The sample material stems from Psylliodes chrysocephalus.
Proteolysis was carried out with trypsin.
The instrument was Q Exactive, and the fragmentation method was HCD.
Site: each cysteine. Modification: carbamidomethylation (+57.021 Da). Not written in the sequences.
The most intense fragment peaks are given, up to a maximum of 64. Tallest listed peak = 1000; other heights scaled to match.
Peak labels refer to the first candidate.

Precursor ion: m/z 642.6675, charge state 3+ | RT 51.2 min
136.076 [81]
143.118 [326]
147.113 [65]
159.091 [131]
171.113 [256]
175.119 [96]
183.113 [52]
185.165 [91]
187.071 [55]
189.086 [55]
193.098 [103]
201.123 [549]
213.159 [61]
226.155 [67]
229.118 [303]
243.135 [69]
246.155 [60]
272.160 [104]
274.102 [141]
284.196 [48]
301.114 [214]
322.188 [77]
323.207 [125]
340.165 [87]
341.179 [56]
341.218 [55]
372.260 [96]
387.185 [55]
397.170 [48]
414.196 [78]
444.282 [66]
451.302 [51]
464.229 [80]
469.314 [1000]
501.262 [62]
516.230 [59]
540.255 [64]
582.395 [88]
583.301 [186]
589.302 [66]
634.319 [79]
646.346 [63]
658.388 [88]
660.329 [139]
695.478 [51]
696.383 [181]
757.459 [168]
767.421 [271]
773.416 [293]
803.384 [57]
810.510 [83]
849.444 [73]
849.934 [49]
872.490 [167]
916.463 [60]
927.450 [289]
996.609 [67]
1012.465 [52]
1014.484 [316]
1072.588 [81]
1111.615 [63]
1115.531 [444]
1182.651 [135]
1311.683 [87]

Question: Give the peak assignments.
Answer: 147.113 [y1 +K]; 372.260 [y3 +PK]; 469.314 [y4 +P]; 582.395 [y5 +L]; 695.478 [y6 +L]; 810.510 [y7 +D]; 1111.615 [y9 +DW]; 1182.651 [y10 +A]; 1311.683 [y11 +E]; 849.444 [y15++]; 229.118 [b2 +VE]; 451.302 [y4-H2O]; 201.123 [a2]; 274.102 [int(ESG)]; 323.207 [int(PPK)]; 387.185 [int(SGEL)]; 159.091 [imm. W]

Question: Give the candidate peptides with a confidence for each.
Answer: VESGELEADWDLLPPKK, probability 0.99
Likely also present: AVTSCALNFFR/2 at m/z 643.32, with 171.113 [b2]; 175.119 [y1]; 272.160 [b3]; 322.188 [y2]; 583.301 [y4]; 696.383 [y5]; 767.421 [y6]; 927.450 [y7]; 1014.484 [y8]; 1115.531 [y9]